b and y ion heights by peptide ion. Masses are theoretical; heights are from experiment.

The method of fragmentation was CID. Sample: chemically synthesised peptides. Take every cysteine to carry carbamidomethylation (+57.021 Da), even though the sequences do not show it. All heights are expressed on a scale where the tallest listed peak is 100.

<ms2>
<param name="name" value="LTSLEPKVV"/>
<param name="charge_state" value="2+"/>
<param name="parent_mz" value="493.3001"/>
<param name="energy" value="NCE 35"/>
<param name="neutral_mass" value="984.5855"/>
<mass>215.139 217.155 302.171 345.250 385.226 386.234 415.255 434.761 436.758 442.302 544.298 571.345 684.429 769.445 771.461 868.514 872.509</mass>
<height>28 5 3 2 2 10 6 19 4 61 20 29 16 12 100 34 7</height>
<annotation>"b2" "y2" "b3" "y3" "b7++" "y7++" "b4" "b8++" "y8++" "y4" "b5" "y5" "y6" "b7" "y7" "b8" "y8"</annotation>
</ms2>

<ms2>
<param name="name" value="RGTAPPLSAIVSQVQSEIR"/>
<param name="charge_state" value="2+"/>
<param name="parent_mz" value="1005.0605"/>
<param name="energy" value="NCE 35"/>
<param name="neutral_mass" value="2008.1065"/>
<mass>288.203 315.178 386.215 417.246 426.240 482.782 483.267 504.278 523.285 532.317 579.828 580.320 615.346 632.336 639.862 658.862 689.396 693.404 715.404 731.405 753.425 780.436 796.941 812.457 847.975 851.473 859.463 861.463 898.499 918.005 927.010 946.495 964.557 1045.564 1063.626 1150.658 1158.648 1229.685 1278.716 1316.717 1377.785 1429.801 1505.844 1526.854 1592.875 1623.906 1694.944 1721.918 1795.991 1835.002 1853.013</mass>
<height>11 7 7 7 7 14 7 7 4 7 11 7 14 14 11 7 11 21 4 18 7 25 14 39 11 25 32 14 14 18 29 57 100 18 57 29 18 29 32 21 32 7 25 11 7 68 18 100 14 29 32</height>
<annotation>"y2" "b3" "b4" "y3" "b9++" "b10++" "b5" "y4" "y9++" "b11++" "y10++" "b6" "y11++" "y5" "b13++" "y12++" "b14++" "b7" "y13++" "y6" "b15++" "b8" "b16++" "y15++" "y16++" "b9" "y7" "b17++" "y17++" "b18++" "y18++" "y8" "b10" "y9" "b11" "b12" "y10" "y11" "b13" "y12" "b14" "y13" "b15" "y14" "b16" "y15" "y16" "b17" "y17" "b18" "y18"</annotation>
</ms2>

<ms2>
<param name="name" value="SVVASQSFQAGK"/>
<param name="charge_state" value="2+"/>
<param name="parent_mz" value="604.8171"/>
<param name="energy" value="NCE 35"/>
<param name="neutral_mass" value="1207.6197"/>
<mass>187.108 204.134 275.171 286.176 357.213 403.230 426.714 444.245 462.233 511.767 550.298 561.301 572.304 637.330 659.336 765.389 806.404 852.421 923.458 934.463 1005.500 1022.527 1062.521</mass>
<height>16 16 29 34 30 18 11 14 5 100 31 8 39 54 16 46 12 80 83 29 32 43 14</height>
<annotation>"b2" "y2" "y3" "b3" "b4" "y4" "y8++" "b5" "y9++" "y10++" "y5" "y11++" "b6" "y6" "b7" "y7" "b8" "y8" "y9" "b9" "b10" "y10" "b11"</annotation>
</ms2>

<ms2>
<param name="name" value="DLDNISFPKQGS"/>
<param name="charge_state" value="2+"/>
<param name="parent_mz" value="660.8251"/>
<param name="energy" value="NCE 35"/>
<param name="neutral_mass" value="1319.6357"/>
<mass>229.118 291.130 344.145 419.225 458.188 516.278 546.770 571.272 579.793 603.312 608.304 750.378 805.373 863.462 902.425 977.505 1030.520 1092.532 1158.579</mass>
<height>2 2 3 6 7 100 6 42 9 2 15 70 34 6 2 4 4 5 5</height>
<annotation>"b2" "y3" "b3" "y4" "b4" "y5" "y10++" "b5" "b10++" "y11++" "b11++" "y7" "b7" "y8" "b8" "y9" "b9" "y10" "b10"</annotation>
</ms2>

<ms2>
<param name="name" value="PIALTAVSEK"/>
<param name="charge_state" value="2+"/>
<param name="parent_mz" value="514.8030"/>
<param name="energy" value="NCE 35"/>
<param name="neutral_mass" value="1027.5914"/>
<mass>211.144 282.181 363.187 395.265 462.256 496.313 533.293 567.350 634.341 666.419 747.425 818.462 882.493 931.546</mass>
<height>17 14 6 7 4 6 8 2 26 3 21 100 1 8</height>
<annotation>"b2" "b3" "y3" "b4" "y4" "b5" "y5" "b6" "y6" "b7" "y7" "y8" "b9" "y9"</annotation>
</ms2>

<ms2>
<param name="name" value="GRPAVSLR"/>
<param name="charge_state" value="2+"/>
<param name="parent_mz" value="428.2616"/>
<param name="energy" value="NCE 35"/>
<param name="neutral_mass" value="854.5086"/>
<mass>175.119 214.130 288.203 321.700 375.235 382.220 399.751 474.303 481.288 545.341 568.320 642.393 681.404</mass>
<height>15 24 1 26 5 2 3 8 8 6 9 100 18</height>
<annotation>"y1" "b2" "y2" "y6++" "y3" "b4" "y7++" "y4" "b5" "y5" "b6" "y6" "b7"</annotation>
</ms2>